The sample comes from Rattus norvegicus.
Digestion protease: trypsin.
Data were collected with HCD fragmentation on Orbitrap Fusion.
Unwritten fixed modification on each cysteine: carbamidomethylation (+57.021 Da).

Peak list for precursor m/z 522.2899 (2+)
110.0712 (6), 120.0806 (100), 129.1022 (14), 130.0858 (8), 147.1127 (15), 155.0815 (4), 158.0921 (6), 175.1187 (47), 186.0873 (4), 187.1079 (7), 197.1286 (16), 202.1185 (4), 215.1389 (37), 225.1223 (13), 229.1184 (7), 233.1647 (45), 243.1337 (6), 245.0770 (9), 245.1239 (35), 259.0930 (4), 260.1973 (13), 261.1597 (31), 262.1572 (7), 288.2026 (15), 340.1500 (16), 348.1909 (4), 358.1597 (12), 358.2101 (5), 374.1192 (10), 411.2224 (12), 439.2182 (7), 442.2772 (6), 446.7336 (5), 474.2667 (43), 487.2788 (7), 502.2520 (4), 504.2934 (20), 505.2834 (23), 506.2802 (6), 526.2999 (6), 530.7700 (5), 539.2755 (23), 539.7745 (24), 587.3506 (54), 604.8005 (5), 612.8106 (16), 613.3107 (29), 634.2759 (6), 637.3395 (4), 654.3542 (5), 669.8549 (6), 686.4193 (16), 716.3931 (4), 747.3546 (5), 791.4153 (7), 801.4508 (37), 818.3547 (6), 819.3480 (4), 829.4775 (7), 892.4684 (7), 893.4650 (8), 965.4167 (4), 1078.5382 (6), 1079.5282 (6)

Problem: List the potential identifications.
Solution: ELDVLGELR
Reliability: 99%
Competing matches: none

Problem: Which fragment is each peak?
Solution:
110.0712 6 unknown
120.0806 100 unknown
129.1022 14 unknown
130.0858 8 unknown
147.1127 15 unknown
155.0815 4 unknown
158.0921 6 y_1-NH3
175.1187 47 y_1
186.0873 4 unknown
187.1079 7 unknown
197.1286 16 unknown
202.1185 4 unknown
215.1389 37 a_2
225.1223 13 b_2-H2O
229.1184 7 unknown
233.1647 45 unknown
243.1337 6 b_2
245.0770 9 unknown
245.1239 35 unknown
259.0930 4 unknown
260.1973 13 unknown
261.1597 31 unknown
262.1572 7 unknown
288.2026 15 y_2
340.1500 16 b_3-H2O
348.1909 4 unknown
358.1597 12 b_3
358.2101 5 unknown
374.1192 10 unknown
411.2224 12 unknown
439.2182 7 b_4-H2O
442.2772 6 unknown
446.7336 5 unknown
474.2667 43 y_4
487.2788 7 unknown
502.2520 4 unknown
504.2934 20 unknown
505.2834 23 unknown
506.2802 6 unknown
526.2999 6 unknown
530.7700 5 unknown
539.2755 23 unknown
539.7745 24 unknown
587.3506 54 y_5
604.8005 5 unknown
612.8106 16 unknown
613.3107 29 unknown
634.2759 6 unknown
637.3395 4 unknown
654.3542 5 unknown
669.8549 6 unknown
686.4193 16 y_6
716.3931 4 unknown
747.3546 5 unknown
791.4153 7 unknown
801.4508 37 y_7
818.3547 6 unknown
819.3480 4 unknown
829.4775 7 unknown
892.4684 7 unknown
893.4650 8 unknown
965.4167 4 unknown
1078.5382 6 unknown
1079.5282 6 unknown
Further peaks fit a co-eluting peptide: FIIDEELFGQTHQHELK (4+), giving y_1 (147.1127), y_2 (260.1973), b_2 (261.1597), y_4 (526.2999), y_5 (654.3542), b_6 (747.3546), y_6 (791.4153), y_7 (892.4684)